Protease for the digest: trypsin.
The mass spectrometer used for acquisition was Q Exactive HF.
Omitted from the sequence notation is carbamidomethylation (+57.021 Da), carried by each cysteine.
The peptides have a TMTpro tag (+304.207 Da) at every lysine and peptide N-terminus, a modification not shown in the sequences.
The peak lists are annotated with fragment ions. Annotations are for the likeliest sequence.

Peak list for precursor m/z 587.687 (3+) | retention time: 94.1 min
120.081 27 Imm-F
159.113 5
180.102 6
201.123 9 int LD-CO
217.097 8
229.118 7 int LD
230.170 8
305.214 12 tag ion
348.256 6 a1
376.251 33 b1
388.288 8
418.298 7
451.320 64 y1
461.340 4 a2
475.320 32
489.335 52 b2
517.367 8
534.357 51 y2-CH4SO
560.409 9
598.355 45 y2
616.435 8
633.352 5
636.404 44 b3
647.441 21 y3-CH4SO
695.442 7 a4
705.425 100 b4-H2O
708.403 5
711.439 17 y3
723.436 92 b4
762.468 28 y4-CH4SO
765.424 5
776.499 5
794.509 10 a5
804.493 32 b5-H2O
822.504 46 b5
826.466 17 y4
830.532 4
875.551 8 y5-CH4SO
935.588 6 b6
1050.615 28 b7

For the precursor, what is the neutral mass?
1760.039 Da, which is the difference m/z − 1.00728 multiplied by 3.

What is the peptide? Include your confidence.
AIFSVLDLM(+15.99)K 99%

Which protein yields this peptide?
T-complex 11 like 1 (Tcp11l1, A0A8I5ZPS2), residues 214 to 223.

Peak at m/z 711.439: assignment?
What appears at m/z 711.439 is y3, namely the last 3 residues (LMK), charge 1+.